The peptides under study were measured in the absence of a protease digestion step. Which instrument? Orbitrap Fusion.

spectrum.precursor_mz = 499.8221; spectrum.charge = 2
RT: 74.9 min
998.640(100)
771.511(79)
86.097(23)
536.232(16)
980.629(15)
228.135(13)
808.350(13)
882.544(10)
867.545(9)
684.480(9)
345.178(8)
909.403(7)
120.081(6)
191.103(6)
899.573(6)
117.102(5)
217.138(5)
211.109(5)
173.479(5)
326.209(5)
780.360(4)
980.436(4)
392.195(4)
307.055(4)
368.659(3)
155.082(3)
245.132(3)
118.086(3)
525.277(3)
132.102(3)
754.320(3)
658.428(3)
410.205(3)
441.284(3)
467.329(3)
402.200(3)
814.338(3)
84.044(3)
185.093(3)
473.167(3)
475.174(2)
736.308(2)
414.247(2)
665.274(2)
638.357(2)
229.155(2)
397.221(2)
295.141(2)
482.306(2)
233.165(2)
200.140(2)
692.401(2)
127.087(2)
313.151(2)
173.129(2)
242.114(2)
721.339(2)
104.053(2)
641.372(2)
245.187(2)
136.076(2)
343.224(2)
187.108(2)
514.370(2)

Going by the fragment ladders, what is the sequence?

The precursor m/z of 499.8221 at charge 2+ translates to a neutral mass of 997.630 Da.

The y series is read from the C-terminus and starts from water plus a proton (19.018):
y1 132.102: +113.084 = L/I
y2 245.187: +113.085 = L/I
y4 514.370: +269.183 = perhaps L/I + R (order unknown)
y6 684.480: +170.110 = perhaps A + V, or G + L/I (order unknown)
y7 771.511: +87.031 = S
y8 899.573: +128.062 = Q
Delta (MH+ - last y): 99.06 = V

In the b series, reading runs from the N-terminus and begins at a proton (1.007):
b2 228.135: +227.128 = perhaps A + R, or L/I + N, or Q + V (order unknown)
b? 641.372: +413.237 = a gap, left open
b? 867.545: +226.173 = a gap consistent with L/I + L/I
Last b ion to whole peptide (MH+, less water): 113.08 = L/I

Given the precursor mass, the b ion at 641.372 and the y ion at 514.370 break bonds that are 156.10 apart: R
Given the precursor mass, the b ion at 641.372 and the y ion at 245.187 break bonds that are 113.09 apart: L/I

Combined: VQS[170.110]RLLL. These steps give only the mass of each gap. I and L are not distinguished.

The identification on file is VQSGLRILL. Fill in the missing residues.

Gap 170.110 -> GL (170.106)
Total: 997.628 Da calculated, 997.630 Da from the precursor.

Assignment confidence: confident, 99%
Fragment assignments: 84.04: Imm-Q-NH3, 86.10: Imm-L/I, 132.10: y1, 200.14: a2, 211.11: b2-NH3, 228.14: b2, 245.19: y2, 414.25: int SGLR, 441.28: y8-H2O(2+), 514.37: y4, 641.37: b6, 684.48: y6, 771.51: y7, 867.55: b8, 882.54: y8-NH3, 899.57: y8, 998.64: precursor